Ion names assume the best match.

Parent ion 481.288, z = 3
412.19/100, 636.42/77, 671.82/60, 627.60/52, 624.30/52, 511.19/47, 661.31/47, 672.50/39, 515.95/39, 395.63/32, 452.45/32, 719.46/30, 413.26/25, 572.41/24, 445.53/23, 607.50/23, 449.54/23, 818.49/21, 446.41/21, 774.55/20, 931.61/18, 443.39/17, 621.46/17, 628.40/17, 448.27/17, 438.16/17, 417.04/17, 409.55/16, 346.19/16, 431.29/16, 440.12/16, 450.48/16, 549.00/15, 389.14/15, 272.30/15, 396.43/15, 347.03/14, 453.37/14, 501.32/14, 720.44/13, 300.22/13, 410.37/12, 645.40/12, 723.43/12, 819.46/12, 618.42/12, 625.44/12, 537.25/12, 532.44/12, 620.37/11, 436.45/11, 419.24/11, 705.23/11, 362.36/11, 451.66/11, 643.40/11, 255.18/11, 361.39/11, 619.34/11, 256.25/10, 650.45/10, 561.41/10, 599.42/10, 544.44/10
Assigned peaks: 511.19 -> y4; 624.30 -> y5 +L; 723.43 -> y6 +V; 362.36 -> y6^2; 572.41 -> y10^2; 636.42 -> y11^2 +Q; 671.82 -> y12^2 +A; 719.46 -> b7; 818.49 -> b8 +V; 931.61 -> b9 +L; 412.19 -> y3 or b4; 515.95 -> y9^2 or b10^2; 625.44 -> y5 iso1; 720.44 -> b7 iso1; 819.46 -> b8 iso1
Candidate: VAQIHGIVLVPC[Carbamidomethyl]K[Label:13C(6)15N(2)]
Match confidence: very strong, 99%
Modified residues: carbamidomethylation on C12 and a heavy SILAC label on K13 | Explained intensity: 38% | Bonds covered: 6 of 12 | From protein: Ankyrin repeat domain-containing protein 27 (ANKRD27, Q96NW4) | Species: Homo sapiens

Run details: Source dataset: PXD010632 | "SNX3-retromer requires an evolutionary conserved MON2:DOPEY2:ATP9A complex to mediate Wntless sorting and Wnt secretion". In terms of species, the sample is from Homo sapiens. The sample: strain: RPE-1; material: cell lysate; extract: GFP nanotrap immunoprecipitation; silac channels: GFP (light), GFP-SNX3 (medium), GFP-SNX12 (heavy). Digested with trypsin. Note that the data were acquired on LTQ Orbitrap Velos with CID fragmentation. Fragment masses are of low resolution, good to about 0.5 m/z.